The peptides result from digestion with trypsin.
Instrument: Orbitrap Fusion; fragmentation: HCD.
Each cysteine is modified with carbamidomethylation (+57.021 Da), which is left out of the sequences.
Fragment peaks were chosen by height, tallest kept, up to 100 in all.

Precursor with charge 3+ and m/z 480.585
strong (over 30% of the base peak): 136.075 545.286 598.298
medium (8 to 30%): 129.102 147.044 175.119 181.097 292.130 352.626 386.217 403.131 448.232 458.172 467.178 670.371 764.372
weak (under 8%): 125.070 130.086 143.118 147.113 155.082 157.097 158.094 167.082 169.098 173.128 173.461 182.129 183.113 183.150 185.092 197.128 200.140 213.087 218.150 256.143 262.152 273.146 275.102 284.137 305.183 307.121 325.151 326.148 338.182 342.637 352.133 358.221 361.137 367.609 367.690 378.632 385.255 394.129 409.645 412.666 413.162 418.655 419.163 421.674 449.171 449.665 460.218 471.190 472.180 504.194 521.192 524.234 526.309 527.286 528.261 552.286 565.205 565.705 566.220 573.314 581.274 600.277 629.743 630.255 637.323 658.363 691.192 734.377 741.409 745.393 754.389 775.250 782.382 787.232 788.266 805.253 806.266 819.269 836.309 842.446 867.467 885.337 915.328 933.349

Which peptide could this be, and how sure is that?
RASAPDPSIPWSR [0.99]

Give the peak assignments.
b6 = 598.298 | y4 = 545.286 | b8-H2O = 764.372 | y1 = 175.119 | b4 = 386.217 | y3 = 448.232 | b8 = 782.382 | y4²⁺ = 273.146 | y4-NH3 = 528.261 | a8 = 754.389 | b6-NH3 = 581.274 | y2 = 262.152 | y6 = 745.393 | y5 = 658.363 | y7 = 842.446 | b3²⁺ = 158.094 | a4 = 358.221

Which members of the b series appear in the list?
b3, b4, b6 and b8.